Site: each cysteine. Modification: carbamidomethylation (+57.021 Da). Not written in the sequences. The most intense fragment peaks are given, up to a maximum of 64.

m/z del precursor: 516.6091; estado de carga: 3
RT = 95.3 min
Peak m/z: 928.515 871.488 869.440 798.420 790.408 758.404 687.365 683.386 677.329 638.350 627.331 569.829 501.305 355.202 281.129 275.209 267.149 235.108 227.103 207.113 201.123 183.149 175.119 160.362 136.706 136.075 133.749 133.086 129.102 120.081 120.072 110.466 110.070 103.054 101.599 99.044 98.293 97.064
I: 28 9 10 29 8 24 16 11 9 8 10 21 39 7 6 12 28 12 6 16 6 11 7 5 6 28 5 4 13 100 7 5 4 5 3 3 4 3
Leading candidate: FFDPLGLAADPEKK
Conf.: 99%
Mods: none | Chemical formula: C73H110N16O21 | Precursor mass error: +1.5 ppm | Bond coverage: 8 of 13 | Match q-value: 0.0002 | Observed mass: 1546.805 Da
Ion assignments: 275.209 is y2; 501.305 is y4; 687.365 is y6; 758.404 is y7; 871.488 is y8; 928.515 is y9; 569.829 is y11^2; 627.331 is y12^2; 677.329 is b6; 790.408 is b7; 129.102 is y1-H2O; 267.149 is a2; 227.103 is int. PE; 120.081 is imm F

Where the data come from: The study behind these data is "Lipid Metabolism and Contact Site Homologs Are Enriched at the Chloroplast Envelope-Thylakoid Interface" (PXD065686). Species sampled: Lathyrus oleraceus. Pea chloroplasts were lysed, and membranes were separated on discontinuous then continuous sucrose gradients. Fractions were TCA-precipitated, gel-loaded and digested in-gel with trypsin. Peptides were run by nano-LC-MS/MS on a CSH C18 column with an Orbitrap Eclipse and searched with Mascot. The proteins were cleaved with trypsin. Instrument = Orbitrap Eclipse.